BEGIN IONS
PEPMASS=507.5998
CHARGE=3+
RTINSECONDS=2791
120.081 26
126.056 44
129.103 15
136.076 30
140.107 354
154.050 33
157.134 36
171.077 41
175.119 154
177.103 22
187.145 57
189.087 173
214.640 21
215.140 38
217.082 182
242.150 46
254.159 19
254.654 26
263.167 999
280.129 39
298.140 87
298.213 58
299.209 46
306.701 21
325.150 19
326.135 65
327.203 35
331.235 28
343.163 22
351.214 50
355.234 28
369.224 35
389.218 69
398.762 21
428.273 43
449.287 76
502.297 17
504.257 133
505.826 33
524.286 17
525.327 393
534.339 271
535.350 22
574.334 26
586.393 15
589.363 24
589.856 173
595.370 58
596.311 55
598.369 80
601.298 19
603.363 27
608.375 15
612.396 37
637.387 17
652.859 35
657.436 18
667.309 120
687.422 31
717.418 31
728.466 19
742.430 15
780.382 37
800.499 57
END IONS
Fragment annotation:
- y_1 +R, 175.119
- y_3 +PR, 428.273
- y_3^2+, 214.640
- y_4 +P, 525.327
- y_4^2+, 263.167
- y_8^2+, 504.257
- y_10^2+ +IK(prop), 652.859
- b_2 +SE, 217.082
- y_4-17^2+, 254.654
- a_2, 189.087
- int. K(prop)G, 242.150
- int. IK(prop), 298.213
- int. PPR, 351.214
- int. IK(prop)G, 355.234
- int. K(prop)GF, 389.218
- immonium F, 120.081
- immonium Y, 136.076
Suggested sequence: SEIK(prop)GFYDPPRR
Match probability: 90%
Precursor mass error: -0.5 ppm; Share of listed intensity explained: 51%; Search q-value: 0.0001; Protein's organism: Homo sapiens; Measured neutral mass: 1519.778 Da

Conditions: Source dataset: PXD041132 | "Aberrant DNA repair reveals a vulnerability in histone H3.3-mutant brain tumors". The sample was taken from Homo sapiens. The sample was digested using trypsin. The fragmentation method was HCD, and the measurements were made on Q Exactive HF.